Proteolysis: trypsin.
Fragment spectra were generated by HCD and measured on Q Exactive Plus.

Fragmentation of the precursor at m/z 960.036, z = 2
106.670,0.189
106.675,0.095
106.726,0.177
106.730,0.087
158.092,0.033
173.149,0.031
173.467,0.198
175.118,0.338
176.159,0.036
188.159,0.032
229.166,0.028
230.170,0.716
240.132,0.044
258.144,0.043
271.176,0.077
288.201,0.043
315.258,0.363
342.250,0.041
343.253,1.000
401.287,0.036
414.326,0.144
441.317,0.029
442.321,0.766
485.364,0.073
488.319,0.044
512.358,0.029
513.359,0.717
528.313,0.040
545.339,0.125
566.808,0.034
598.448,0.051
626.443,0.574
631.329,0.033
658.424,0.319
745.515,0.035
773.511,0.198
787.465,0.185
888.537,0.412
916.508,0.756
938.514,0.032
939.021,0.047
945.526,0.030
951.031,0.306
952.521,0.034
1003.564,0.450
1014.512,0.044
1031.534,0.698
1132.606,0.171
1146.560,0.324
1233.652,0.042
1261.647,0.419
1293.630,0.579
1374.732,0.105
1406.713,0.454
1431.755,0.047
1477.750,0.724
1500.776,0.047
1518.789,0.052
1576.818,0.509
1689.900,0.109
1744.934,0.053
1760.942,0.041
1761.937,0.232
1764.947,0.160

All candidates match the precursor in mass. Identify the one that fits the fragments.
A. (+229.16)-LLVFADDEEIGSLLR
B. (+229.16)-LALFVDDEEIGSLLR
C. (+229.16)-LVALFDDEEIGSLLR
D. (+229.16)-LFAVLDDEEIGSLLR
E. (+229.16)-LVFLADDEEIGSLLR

Candidate C. Count of matched b and y ions: 21 for A, 21 for B, 26 for C, 21 for D and 23 for E.

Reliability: confident
Interpreted peaks: 343.253 b1 | 442.321 b2 | 916.508 y8 | 1477.750 y13 | 513.359 b3 | 230.170 intact tag | 1031.534 y9 | 1293.630 y11 | 626.443 b4 | 1576.818 y14 | 1406.713 y12 | 1003.564 b7 | 1261.647 b9 | 888.537 b6 | 315.258 a1 | 175.118 y1 | 1146.560 y10 | 658.424 y6 | 951.031 precursor-H2O 2+ | 773.511 b5 | 787.465 y7 | 1132.606 b8 | 414.326 a2 | 545.339 y5 | 1374.732 b10 | 271.176 y2-NH3 | 485.364 a3 | 1518.789 b12 | 598.448 a4 | 1500.776 b12-H2O | 1431.755 b11 | 1014.512 y9-NH3 | 488.319 y4 | 240.132 int. IGS-H2O | 288.201 y2 | 258.144 int. IGS | 1233.652 a9 | 528.313 y5-NH3 | 401.287 y3 | 745.515 a5 | 158.092 y1-NH3